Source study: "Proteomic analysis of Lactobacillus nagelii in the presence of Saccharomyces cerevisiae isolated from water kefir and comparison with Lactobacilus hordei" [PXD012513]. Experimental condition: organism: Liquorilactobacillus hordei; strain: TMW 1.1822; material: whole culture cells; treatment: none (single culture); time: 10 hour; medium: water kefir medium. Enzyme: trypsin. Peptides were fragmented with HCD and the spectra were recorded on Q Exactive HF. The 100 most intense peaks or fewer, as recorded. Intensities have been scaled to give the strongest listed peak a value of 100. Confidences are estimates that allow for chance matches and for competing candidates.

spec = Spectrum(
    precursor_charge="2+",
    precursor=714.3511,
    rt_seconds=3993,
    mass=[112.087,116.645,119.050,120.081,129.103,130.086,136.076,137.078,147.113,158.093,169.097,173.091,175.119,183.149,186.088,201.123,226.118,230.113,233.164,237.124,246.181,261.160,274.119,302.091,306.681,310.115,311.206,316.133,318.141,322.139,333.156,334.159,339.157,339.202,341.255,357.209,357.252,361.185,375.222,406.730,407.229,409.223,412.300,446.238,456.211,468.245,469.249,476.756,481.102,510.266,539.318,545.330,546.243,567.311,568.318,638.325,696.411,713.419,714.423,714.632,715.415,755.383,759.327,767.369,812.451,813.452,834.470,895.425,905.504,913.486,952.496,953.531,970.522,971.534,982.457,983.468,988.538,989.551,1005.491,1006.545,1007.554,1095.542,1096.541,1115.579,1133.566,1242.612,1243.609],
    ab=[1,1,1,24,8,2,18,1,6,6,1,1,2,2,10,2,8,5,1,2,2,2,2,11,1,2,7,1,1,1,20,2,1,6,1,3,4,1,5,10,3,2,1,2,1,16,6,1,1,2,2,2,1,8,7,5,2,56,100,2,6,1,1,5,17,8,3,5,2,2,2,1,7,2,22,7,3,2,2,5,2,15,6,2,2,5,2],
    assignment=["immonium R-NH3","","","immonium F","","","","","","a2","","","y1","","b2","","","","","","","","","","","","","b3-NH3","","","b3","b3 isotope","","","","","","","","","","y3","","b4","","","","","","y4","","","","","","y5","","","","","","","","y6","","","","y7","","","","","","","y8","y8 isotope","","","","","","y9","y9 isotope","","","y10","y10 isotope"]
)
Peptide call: NAFLSQEQTFSR
Assignment confidence: 0.99
Chemical formula: C62H94N18O21 | Precursor error: +2.5 ppm | Matched intensity: 27% | Bonds covered: 9 of 11 | Observed mass: 1426.688 Da